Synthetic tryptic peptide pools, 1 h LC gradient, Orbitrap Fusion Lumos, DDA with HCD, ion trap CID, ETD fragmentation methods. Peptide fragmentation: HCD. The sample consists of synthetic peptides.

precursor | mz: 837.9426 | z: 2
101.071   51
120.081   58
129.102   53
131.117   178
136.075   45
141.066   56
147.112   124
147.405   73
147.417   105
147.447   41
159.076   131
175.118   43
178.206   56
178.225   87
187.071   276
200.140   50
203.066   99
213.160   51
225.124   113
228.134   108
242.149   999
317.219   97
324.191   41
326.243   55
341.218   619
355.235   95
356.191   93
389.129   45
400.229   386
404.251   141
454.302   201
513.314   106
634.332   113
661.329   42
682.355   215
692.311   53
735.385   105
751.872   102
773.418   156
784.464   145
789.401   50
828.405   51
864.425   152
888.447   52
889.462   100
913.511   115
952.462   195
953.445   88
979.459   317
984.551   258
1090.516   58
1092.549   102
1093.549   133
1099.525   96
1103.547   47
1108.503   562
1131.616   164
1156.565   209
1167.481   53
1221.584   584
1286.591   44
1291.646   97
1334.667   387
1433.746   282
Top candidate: IQVLLEDETTESAVK (confident)
Modified residues: none; Calculated monoisotopic mass: 1673.8723 Da; Error: -1.0 ppm; Matched intensity: 55%; Observed mass: 1673.871 Da; Peptide ends: one end was not made by the enzyme
Peak identities:
immonium Q 101.071
y1-H2O 129.102
int. SA-H2O 141.066
y1 147.112
int. SA 159.076
int. QV-CO 200.140
int. VL 213.160
b2-NH3 225.124
int. QV 228.134
b2 242.149
y3 317.219
b3-NH3 324.191
int. VLL 326.243
b3 341.218
y4 404.251
b4 454.302
y6 634.332
y7 735.385
y8 864.425
y9 979.459
y10 1108.503
y11 1221.584
y12 1334.667
y13 1433.746